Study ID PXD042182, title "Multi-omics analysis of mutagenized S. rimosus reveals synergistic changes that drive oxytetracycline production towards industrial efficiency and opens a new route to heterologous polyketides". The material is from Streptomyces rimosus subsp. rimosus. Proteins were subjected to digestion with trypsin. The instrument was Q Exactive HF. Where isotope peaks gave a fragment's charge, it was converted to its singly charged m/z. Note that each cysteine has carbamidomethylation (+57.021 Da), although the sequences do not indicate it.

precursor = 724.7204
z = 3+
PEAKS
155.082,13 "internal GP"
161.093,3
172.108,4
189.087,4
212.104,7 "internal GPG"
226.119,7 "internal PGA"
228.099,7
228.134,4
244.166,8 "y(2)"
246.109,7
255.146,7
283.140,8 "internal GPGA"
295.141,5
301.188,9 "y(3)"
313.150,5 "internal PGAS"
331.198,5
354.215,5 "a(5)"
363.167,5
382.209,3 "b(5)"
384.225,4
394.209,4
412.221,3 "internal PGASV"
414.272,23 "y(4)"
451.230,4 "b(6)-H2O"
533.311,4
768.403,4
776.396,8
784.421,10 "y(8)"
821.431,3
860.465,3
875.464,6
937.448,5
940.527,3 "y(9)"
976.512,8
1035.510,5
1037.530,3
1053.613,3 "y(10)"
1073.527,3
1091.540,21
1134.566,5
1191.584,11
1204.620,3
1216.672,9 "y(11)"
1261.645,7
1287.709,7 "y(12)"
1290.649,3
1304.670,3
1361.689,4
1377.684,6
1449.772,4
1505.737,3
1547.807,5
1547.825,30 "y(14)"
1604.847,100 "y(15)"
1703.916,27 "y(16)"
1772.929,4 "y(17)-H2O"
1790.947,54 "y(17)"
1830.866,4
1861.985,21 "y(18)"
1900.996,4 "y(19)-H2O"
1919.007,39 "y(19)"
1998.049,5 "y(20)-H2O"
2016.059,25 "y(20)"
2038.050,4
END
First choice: VGPGASVGPYAYLRPGTDLGPK (very high, 99%)
Chemical formula: C99H154N26O29
Theoretical neutral mass: 2171.1375 Da
Precursor mass error: +0.9 ppm
Explained intensity: 69%
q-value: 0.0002
Protein match: Bifunctional protein GlmU (glmU, A0ABY3ZA39)
Taxon: Streptomyces rimosus
Precursor neutral mass: 2171.139 Da
Residues the ladder does not order: V1-G2, P9-Y10, P15-D18, P21-K22